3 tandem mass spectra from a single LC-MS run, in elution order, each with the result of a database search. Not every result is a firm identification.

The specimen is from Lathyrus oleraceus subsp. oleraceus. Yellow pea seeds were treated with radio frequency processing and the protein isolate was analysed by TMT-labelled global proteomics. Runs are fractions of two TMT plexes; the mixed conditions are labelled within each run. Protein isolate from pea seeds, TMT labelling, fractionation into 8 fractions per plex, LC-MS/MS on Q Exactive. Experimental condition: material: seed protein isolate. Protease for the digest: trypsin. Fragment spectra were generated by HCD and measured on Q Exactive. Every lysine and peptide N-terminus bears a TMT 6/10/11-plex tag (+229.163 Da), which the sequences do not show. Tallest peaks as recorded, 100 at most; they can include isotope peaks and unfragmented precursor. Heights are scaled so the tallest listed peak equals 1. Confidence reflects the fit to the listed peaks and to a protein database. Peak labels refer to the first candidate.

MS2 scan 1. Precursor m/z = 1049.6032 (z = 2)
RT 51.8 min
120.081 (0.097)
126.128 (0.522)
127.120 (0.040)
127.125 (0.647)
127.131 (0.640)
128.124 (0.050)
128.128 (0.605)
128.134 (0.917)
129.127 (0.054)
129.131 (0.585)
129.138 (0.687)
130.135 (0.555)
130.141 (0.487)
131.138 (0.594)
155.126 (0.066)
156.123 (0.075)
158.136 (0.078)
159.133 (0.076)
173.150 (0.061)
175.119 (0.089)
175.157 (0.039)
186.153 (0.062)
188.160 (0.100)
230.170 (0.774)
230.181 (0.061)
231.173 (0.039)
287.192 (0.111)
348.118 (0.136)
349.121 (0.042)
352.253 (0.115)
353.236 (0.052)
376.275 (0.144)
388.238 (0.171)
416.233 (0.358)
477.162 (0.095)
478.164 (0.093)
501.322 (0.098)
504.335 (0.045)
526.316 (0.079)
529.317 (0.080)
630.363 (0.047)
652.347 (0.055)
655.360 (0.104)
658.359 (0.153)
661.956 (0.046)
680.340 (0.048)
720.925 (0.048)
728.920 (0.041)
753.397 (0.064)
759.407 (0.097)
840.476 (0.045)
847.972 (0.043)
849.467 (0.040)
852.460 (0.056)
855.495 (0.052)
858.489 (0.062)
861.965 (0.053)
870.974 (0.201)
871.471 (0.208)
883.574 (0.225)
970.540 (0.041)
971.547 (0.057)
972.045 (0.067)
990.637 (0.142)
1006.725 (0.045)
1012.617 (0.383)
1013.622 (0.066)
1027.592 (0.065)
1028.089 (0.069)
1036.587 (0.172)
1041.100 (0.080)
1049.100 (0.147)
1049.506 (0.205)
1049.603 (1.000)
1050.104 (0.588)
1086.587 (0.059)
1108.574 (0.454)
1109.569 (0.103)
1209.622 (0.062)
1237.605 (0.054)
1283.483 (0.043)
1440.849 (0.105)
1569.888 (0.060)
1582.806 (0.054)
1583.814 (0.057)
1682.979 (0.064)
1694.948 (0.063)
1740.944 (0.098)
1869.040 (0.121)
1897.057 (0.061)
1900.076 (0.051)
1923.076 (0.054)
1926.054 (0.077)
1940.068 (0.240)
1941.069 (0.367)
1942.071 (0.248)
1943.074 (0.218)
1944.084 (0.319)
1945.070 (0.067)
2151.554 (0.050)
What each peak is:
376.275,y1
1012.617,y4
1440.849,y8
720.925,y8++
1569.888,y9
1682.979,y10
287.192,b1
416.233,b2
529.317,b3
658.359,b4
759.407,b5
1086.587,b8
1237.605,b9
861.965,b11++
388.238,a2
501.322,a3
630.363,a4
1209.622,a9
1049.603,p++
230.170,intact tag
126.128,reporter ion
127.120,reporter ion
127.125,reporter ion
127.131,reporter ion
128.124,reporter ion
128.128,reporter ion
128.134,reporter ion
129.127,reporter ion
129.131,reporter ion
129.138,reporter ion
130.135,reporter ion
130.141,reporter ion
131.138,reporter ion
231.173,intact tag iso1
1013.622,y4 iso1
1050.104,p++ iso1
Possible peptides: {"GELETVLDEQKK with a sodium ion in place of a proton (+21.982 Da); the site is not settled": "90%"}
Source protein: p54 protein (p54, O49927) | Protein positions: 249-260 | Taxon: Pisum sativum

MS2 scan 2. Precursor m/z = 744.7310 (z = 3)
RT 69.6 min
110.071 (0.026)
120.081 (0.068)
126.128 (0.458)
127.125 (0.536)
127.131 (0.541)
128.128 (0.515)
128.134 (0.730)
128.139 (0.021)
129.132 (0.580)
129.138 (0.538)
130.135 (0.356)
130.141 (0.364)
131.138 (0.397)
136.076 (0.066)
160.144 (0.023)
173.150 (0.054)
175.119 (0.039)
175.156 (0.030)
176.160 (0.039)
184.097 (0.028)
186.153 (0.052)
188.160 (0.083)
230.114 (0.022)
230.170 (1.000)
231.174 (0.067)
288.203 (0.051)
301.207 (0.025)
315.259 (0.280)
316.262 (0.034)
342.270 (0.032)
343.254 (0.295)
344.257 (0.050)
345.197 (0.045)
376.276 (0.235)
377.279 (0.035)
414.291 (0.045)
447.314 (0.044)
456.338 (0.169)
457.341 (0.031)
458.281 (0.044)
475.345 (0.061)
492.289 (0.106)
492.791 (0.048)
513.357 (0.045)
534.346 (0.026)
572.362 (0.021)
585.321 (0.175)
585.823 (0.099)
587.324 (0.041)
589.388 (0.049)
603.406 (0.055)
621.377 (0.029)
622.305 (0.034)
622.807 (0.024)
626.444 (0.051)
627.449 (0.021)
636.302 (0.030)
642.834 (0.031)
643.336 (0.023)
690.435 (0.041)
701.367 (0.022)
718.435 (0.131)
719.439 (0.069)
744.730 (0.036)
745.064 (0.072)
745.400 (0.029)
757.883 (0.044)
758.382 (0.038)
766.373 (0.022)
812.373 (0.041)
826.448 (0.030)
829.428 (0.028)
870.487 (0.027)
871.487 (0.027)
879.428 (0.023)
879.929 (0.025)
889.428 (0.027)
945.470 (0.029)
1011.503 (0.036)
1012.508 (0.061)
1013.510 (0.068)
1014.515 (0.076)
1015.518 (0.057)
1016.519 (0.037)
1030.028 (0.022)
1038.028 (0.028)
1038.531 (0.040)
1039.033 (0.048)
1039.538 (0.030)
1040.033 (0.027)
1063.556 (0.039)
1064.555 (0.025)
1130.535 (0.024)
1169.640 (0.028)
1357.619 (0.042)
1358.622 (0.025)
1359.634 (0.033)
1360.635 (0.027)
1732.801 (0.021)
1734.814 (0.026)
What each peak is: no assignments
Possible peptides: unidentified

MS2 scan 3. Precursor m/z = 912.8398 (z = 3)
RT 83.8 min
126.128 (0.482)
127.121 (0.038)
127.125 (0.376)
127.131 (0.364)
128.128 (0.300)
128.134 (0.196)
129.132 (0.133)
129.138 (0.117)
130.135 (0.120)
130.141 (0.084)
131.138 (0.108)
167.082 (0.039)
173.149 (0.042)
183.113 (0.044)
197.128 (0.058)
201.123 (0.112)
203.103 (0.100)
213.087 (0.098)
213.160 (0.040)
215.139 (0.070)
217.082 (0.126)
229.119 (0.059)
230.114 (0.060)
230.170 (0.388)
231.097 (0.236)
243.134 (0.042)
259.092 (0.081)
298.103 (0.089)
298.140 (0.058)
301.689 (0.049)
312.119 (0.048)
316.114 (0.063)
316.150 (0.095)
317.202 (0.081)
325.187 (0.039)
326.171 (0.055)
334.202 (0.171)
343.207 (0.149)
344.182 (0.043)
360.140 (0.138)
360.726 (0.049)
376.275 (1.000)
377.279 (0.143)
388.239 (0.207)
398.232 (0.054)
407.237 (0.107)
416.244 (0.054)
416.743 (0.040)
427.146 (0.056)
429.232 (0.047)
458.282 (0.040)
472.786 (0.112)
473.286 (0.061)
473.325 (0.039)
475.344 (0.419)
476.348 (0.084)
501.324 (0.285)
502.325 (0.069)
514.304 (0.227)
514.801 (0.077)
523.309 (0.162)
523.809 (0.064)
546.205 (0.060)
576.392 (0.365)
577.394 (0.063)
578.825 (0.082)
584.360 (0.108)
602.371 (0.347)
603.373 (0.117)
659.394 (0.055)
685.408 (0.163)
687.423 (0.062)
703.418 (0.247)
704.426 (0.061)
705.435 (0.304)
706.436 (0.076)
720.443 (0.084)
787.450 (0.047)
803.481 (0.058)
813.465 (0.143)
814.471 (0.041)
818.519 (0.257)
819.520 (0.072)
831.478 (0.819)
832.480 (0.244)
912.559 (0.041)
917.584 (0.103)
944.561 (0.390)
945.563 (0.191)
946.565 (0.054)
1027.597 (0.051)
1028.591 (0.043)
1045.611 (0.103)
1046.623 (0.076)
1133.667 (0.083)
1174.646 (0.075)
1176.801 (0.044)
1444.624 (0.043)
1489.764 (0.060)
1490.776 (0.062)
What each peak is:
376.275,y1
475.344,y2
576.392,y3
705.435,y4
818.519,y5
917.584,y6
1133.667,y8
317.202,b1
388.239,b2
501.324,b3
602.371,b4
703.418,b5
831.478,b6
944.561,b7
1045.611,b8
1174.646,b9
1489.764,b12
687.423,y4-H2O
584.360,b4-H2O
685.408,b5-H2O
813.465,b6-H2O
1027.597,b8-H2O
473.325,a3
803.481,a6
183.113,int IS-H2O
197.128,int LT-H2O
201.123,int IS
203.103,int TT
213.087,int TE-H2O
213.160,int VI
215.139,int LT
217.082,int SE
229.119,int DI
230.114,int TQ
231.097,int TE
243.134,int IE
259.092,int EE
298.103,int EAD-H2O
298.140,int DIS-H2O
316.114,int EAD
316.150,int DIS
326.171,int ITE-H2O
344.182,int ITE
360.140,int TEE
429.232,int ISEV
230.170,intact tag
126.128,reporter ion
127.121,reporter ion
127.125,reporter ion
127.131,reporter ion
128.128,reporter ion
128.134,reporter ion
129.132,reporter ion
129.138,reporter ion
130.135,reporter ion
130.141,reporter ion
131.138,reporter ion
377.279,y1 iso1
476.348,y2 iso1
502.325,b3 iso1
577.394,y3 iso1
603.373,b4 iso1
704.426,b5 iso1
706.436,y4 iso1
814.471,b6-H2O iso1
819.520,y5 iso1
832.480,b6 iso1
945.563,b7 iso1
946.565,b7 iso2
1046.623,b8 iso1
1490.776,b12 iso1
Possible peptides: {"SALTTQITEEADISEVIETVK via the M+1 peak": "99%"}
Explained intensity: 84% | Source protein: W2 domain-containing protein (KIW84_033421, A0A9D4XVS8) | Protein positions: 258-278 | Taxon: Pisum sativum | Order not fixed by the main ion series: E10-D12, S14-E15